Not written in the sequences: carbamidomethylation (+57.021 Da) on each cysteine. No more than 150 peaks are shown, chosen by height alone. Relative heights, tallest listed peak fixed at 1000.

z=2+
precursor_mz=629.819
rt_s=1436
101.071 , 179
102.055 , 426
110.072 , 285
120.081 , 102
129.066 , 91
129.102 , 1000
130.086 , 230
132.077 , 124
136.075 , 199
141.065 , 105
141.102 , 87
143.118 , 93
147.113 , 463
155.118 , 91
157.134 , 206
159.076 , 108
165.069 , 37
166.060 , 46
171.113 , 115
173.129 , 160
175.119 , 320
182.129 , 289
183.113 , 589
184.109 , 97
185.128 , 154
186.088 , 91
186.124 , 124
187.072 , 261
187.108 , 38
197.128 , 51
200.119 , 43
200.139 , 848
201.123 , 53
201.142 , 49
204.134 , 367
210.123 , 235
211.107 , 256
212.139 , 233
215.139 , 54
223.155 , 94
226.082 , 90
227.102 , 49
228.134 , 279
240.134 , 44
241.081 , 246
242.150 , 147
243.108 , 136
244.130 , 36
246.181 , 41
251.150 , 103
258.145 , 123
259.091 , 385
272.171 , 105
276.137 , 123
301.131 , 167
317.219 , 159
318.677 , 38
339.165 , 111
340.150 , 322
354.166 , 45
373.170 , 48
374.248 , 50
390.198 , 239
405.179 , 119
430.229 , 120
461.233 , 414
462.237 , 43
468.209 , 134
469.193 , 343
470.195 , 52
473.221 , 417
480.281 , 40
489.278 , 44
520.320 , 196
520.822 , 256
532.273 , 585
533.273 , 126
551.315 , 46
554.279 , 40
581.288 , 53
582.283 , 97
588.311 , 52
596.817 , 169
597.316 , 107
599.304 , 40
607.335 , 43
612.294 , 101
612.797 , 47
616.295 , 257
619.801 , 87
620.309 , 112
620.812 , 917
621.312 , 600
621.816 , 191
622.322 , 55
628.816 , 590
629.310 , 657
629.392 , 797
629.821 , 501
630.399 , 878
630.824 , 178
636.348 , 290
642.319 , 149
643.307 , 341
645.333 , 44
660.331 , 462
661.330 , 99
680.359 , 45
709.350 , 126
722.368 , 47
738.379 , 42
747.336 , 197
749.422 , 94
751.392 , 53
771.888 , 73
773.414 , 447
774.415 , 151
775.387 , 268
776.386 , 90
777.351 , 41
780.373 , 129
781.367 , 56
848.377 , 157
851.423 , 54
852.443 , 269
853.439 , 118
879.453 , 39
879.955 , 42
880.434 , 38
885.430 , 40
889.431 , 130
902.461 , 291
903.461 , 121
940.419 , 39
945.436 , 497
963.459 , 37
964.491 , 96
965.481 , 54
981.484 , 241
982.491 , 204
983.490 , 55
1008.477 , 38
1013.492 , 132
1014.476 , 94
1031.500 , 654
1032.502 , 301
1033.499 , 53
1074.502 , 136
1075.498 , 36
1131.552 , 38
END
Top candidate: QVEELQAANEK
Confidence: confident
Close rivals: none found
Calculated monoisotopic mass: 1257.6201 Da
Cleavages seen: 8 of 10
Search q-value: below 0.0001
Marked peaks:
y1: 147.113
y3: 390.198
y4: 461.233
y5: 532.273
y6: 660.331
y7: 773.414
y8: 902.461
y9: 1031.500
b2: 228.134
b5: 599.304
y1-H2O: 129.102
y1-NH3: 130.086
y2-H2O: 258.145
y3-NH3: 373.170
y6-H2O: 642.319
y6-NH3: 643.307
y8-NH3: 885.430
y9-H2O: 1013.492
y9-NH3: 1014.476
b2-H2O: 210.123
b2-NH3: 211.107
b3-H2O: 339.165
b3-NH3: 340.150
b4-H2O: 468.209
b4-NH3: 469.193
b5-H2O: 581.288
b5-NH3: 582.283
b6-H2O: 709.350
b8-H2O: 851.423
a1: 101.071
a2: 200.139
parent-H2O++: 620.812
parent++: 629.821
AN internal: 186.088
EE-H2O internal: 241.081
LQ internal: 242.150
EE internal: 259.091
imm E: 102.055
a2 isotope: 201.142
y4 isotope: 462.237
b4-NH3 isotope: 470.195
y5 isotope: 533.273
parent-H2O++ isotope: 621.312
parent-H2O++ 2nd isotope: 621.816
parent-H2O++ 3rd isotope: 622.322
y6 isotope: 661.330
y7 isotope: 774.415
y8 isotope: 903.461
y9 isotope: 1032.502
y9 2nd isotope: 1033.499
Likely also present: M(ox)KETAEAYLGK/2 at m/z 628.81, with y2 204.134, b2 276.137, y3 317.219, b3 405.179, y4 480.281, y5 551.315, y6 680.359, y8 852.443, y9 981.484

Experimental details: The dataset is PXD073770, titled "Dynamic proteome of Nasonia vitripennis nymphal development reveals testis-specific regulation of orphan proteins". Sample origin: Nasonia vitripennis. Proteins were cut into peptides with trypsin. Source instrument: Q Exactive HF.